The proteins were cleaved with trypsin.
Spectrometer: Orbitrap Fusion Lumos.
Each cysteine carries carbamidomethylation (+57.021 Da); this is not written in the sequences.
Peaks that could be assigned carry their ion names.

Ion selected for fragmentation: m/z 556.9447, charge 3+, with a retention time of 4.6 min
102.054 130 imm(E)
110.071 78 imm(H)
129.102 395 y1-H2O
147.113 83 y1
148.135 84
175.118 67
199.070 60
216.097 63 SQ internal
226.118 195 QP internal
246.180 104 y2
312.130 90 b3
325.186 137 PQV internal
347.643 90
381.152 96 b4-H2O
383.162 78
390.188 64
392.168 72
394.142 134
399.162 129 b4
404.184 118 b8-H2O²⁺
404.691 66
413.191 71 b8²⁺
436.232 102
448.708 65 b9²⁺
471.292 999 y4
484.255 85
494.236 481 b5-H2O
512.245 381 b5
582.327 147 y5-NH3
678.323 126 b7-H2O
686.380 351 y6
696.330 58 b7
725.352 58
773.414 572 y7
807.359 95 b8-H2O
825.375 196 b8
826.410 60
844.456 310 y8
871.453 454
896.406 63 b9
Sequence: SSHSLPSEASSQPQVK
Conf.: confident
Mods: none
Share of listed intensity explained: 79%
Bond coverage: 10 of 15
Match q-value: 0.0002
Measured neutral mass: 1667.812 Da
Stretches of unproven order: S1-H3, P6-S7, S11-Q12, P13-Q14